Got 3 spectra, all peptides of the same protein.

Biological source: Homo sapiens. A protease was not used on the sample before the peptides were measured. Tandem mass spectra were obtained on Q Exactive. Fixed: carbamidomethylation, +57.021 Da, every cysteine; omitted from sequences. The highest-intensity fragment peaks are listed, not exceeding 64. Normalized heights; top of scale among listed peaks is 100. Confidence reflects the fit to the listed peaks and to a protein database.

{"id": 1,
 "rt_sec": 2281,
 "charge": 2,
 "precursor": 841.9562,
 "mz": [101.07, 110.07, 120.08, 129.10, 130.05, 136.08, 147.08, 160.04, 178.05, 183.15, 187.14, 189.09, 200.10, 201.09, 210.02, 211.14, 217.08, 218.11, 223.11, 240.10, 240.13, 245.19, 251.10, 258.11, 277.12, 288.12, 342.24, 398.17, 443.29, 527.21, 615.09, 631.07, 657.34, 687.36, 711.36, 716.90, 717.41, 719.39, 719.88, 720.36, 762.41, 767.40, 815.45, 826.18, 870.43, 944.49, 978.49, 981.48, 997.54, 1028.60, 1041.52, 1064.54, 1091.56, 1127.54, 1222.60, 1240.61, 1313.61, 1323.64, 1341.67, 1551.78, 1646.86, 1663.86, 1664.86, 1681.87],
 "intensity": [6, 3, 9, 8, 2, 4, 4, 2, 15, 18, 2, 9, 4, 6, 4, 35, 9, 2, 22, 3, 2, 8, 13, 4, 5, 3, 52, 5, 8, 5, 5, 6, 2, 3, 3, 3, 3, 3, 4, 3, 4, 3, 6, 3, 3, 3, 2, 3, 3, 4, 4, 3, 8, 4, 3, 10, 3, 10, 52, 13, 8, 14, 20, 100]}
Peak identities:
101.07: immonium Q
120.08: immonium F
136.08: immonium Y
223.11: a2
245.19: y2
251.10: b2
342.24: y3
398.17: b3
443.29: y4
527.21: b4
711.36: b12-NH3++
716.90: y12++
767.40: b13-H2O++
870.43: b7
981.48: b8-H2O
1028.60: y9
1127.54: b9
1222.60: b10-H2O
1240.61: b10
1323.64: b11-H2O
1341.67: b11
1551.78: b13
Potential peptides:
#1 SYFEKSKEQLTPLI (confident)

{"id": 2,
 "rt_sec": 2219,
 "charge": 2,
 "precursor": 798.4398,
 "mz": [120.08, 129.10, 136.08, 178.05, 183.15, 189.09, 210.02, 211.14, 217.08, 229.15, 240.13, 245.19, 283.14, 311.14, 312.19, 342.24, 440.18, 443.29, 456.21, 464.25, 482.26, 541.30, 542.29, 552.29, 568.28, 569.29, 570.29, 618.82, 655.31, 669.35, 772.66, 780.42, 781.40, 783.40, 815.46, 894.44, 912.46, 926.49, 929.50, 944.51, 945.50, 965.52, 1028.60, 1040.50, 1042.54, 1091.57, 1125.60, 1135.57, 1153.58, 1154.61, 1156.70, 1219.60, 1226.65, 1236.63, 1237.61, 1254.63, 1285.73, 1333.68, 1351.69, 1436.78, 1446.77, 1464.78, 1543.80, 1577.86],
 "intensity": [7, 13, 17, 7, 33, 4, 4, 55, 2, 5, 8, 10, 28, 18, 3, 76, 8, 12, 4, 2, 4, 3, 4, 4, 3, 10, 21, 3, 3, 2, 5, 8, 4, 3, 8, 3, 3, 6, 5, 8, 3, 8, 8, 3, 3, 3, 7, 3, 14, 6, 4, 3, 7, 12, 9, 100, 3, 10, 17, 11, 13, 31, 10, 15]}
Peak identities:
120.08: immonium F
136.08: immonium Y
183.15: internal PL-CO
211.14: internal PL
245.19: y2
283.14: a2
311.14: b2
312.19: internal LTP
342.24: y3
440.18: b3
443.29: y4
568.28: b4
618.82: b10-H2O++
655.31: b5
783.40: b6
894.44: b7-H2O
912.46: b7
1028.60: y9
1040.50: b8
1125.60: a9
1135.57: b9-H2O
1153.58: b9
1156.70: y10
1226.65: a10
1236.63: b10-H2O
1237.61: b10-NH3
1254.63: b10
1285.73: y11
1333.68: b11-H2O
1351.69: b11
1436.78: a12
1446.77: b12-H2O
1464.78: b12
Potential peptides:
#1 YFEKSKEQLTPLI (confident)

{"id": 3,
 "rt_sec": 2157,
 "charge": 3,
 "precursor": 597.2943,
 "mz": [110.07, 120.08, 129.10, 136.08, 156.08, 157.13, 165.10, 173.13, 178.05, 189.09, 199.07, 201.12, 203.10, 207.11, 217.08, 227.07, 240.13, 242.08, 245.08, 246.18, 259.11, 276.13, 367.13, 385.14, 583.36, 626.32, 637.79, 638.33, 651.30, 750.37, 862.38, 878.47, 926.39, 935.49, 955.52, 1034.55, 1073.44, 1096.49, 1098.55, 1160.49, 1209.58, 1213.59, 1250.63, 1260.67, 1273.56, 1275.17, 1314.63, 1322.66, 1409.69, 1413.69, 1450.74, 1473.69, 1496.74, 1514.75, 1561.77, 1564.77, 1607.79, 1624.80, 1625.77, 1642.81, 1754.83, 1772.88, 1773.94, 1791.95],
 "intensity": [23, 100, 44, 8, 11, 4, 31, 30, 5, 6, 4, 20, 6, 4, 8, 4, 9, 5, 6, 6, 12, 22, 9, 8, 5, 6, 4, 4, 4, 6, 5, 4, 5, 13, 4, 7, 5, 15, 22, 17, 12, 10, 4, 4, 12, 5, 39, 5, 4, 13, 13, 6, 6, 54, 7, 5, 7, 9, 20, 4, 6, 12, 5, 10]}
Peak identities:
120.08: immonium F
136.08: immonium Y
173.13: internal TV-CO
189.09: internal TD-CO
199.07: internal TD-H2O
201.12: internal TV
217.08: internal TD
246.18: y2
259.11: b2-NH3
276.13: b2
750.37: y6
878.47: y7
935.49: y8
1034.55: y9-CH4SO
1098.55: y9
1213.59: y10
1250.63: y11-CH4SO
1314.63: y11
1413.69: y12
1450.74: y13-CH4SO
1496.74: y13-H2O
1514.75: y13
1624.80: y14-H2O
1625.77: y14-NH3
1642.81: y14
Potential peptides:
#1 FQTVTDYGKDLM[Oxidation]EKV (confident)

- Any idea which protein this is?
  Apolipoprotein A-II (APOA2, P02652).

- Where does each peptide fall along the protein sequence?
  FQTVTDYGKDLMEKV (38-52), SYFEKSKEQLTPLI (63-76), YFEKSKEQLTPLI (64-76).

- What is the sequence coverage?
  29% of the protein: 29 of 100 residues.